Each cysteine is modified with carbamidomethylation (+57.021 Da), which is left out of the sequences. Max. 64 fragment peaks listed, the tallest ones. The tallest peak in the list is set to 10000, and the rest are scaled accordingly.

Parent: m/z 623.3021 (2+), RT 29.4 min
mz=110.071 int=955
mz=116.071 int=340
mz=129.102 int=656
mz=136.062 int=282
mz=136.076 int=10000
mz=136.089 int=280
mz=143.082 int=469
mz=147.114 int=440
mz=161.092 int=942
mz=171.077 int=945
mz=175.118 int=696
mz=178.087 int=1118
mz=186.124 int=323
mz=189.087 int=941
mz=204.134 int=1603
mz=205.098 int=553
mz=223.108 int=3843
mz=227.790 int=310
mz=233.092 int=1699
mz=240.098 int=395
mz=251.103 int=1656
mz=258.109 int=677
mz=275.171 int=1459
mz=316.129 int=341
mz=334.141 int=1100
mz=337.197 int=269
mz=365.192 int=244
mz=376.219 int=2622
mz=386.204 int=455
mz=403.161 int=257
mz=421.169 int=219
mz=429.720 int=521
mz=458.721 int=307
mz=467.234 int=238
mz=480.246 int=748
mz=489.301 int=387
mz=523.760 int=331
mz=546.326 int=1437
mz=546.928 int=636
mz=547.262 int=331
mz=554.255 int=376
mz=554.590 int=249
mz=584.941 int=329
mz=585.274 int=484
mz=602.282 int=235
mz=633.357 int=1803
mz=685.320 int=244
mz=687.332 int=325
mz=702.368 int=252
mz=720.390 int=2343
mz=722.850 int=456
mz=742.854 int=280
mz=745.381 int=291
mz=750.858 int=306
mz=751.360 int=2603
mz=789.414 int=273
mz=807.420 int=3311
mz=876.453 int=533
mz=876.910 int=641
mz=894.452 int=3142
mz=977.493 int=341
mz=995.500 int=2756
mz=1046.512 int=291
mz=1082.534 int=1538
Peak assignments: 129.10 is y1-18, 136.08 is immonium Y, 147.11 is y1, 161.09 is int. ST-28, 171.08 is int. ST-18, 186.12 is y2-18, 189.09 is int. ST, 204.13 is y2, 223.11 is a2, 233.09 is b2-18, 251.10 is b2, 275.17 is y3, 334.14 is b3-18, 376.22 is y4, 421.17 is b4-18, 489.30 is y5, 546.33 is y6, 633.36 is y7, 720.39 is y8, 789.41 is y9-18, 807.42 is y9, 894.45 is y10, 977.49 is y11-18, 995.50 is y11, 1082.53 is y12
Sequence: YSTSSSSGLTAGK
Reliability: very strong, 99%
Modifications: none
Molecular formula: C51H84N14O22
Mass error: +1.0 ppm
Bond coverage: 12 of 12
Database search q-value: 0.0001
Neutral mass: 1244.590 Da

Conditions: The sample analysed here came from Mus musculus. Tissue powder lysed in guanidine hydrochloride, reduced, alkylated, trypsin digested, SPE desalted; nanoLC on 50 cm C18 column, Orbitrap Exploris 480, BoxCar DDA acquisition for individual samples; high-pH fractionated pooled library acquired by DDA. Experimental condition: strain: PWK/PhJ; material: heart. The digest was prepared with trypsin. Data were collected with HCD fragmentation on Orbitrap Exploris 480.